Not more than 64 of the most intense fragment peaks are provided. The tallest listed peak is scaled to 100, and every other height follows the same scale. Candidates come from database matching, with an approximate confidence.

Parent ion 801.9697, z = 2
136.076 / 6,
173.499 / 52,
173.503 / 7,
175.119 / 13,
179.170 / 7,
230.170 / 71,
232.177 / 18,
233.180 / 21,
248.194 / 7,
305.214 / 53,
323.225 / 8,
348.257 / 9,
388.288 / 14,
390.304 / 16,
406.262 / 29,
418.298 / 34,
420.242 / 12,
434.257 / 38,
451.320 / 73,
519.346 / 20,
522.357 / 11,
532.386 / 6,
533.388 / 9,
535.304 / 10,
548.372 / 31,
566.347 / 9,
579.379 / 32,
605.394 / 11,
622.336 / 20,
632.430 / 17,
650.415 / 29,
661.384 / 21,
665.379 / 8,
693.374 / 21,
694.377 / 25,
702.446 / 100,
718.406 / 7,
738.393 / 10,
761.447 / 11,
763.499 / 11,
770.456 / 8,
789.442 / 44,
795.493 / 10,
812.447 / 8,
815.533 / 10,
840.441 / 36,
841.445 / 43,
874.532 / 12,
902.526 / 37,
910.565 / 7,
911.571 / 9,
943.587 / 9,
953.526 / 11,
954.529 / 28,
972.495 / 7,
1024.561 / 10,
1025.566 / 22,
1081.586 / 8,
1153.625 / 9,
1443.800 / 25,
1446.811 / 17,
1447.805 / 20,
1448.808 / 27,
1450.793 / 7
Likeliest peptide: [+304.2071]-ETSAFIAGAK[+304.2071]
How sure: firm
Other possibilities: nothing close
Modifications: a TMTpro tag on the N-terminus and a TMTpro tag on K10
Formula: C60[13C]14H121N13[15N]4O21
Calculated monoisotopic mass: 1601.9274 Da
Precursor mass error: -1.6 ppm
Matched intensity: 31%
Bonds covered: 9 of 9
Protein's organism: Rattus norvegicus
Stretches of unproven order: none
Assigned peaks:
  305.214 whole tag
  406.262 a1
  434.257 b1
  451.320 y1
  522.357 y2
  535.304 b2
  579.379 y3
  622.336 b3
  650.415 y4
  665.379 a4
  693.374 b4
  763.499 y5
  812.447 a5
  840.441 b5
  910.565 y6
  953.526 b6
  1024.561 b7
  1081.586 b8

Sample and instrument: The sample comes from Rattus norvegicus. Conditions of this sample: material: whole brain. Protease used: trypsin. Which instrument and fragmentation? Orbitrap Fusion and HCD.